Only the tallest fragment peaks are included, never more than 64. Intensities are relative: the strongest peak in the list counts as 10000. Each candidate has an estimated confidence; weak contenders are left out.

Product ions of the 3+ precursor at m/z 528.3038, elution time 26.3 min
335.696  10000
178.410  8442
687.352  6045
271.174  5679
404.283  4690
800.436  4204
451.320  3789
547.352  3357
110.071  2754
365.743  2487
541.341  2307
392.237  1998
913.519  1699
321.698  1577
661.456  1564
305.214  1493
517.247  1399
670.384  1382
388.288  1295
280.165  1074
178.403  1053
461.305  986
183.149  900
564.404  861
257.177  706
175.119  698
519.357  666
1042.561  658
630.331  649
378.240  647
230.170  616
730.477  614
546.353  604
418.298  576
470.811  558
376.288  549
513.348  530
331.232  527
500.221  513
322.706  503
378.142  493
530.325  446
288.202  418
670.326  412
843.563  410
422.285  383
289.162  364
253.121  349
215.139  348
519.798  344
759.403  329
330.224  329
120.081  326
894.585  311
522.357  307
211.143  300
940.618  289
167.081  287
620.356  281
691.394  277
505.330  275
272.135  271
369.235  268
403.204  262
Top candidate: (tmtpro)-VHELLGINNNR
Est. probability: 0.99
Mods: a TMTpro tag on the N-terminus; Theoretical neutral mass: 1581.8912 Da; Precursor mass error: -1.0 ppm; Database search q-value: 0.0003; Organism: Homo sapiens
Assigned peaks:
175.119 y1
289.162 y2
403.204 y3
517.247 y4
630.331 y5
687.352 y6
800.436 y7
913.519 y8
1042.561 y9
404.283 b1
541.341 b2
271.174 b2 2+
670.384 b3
335.696 b3 2+
392.237 b4 2+
272.135 y2-NH3
500.221 y4-NH3
670.326 y6-NH3
376.288 a1
513.348 a2
110.071 immonium H
305.214 whole tag

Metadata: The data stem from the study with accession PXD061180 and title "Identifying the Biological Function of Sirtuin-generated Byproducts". organism=Homo sapiens. The sample: strain: HCT116; material: cell lysate; extract: soluble fraction after 48-58 °C heat gradient; multiplexed treatments: water control, O-acetyl-ADP-ribose, ADP-ribose, nicotinamide, NAD, AMP (1 mM each). The protein sample was treated with trypsin for digestion. Data were collected with HCD fragmentation on Orbitrap Fusion Lumos.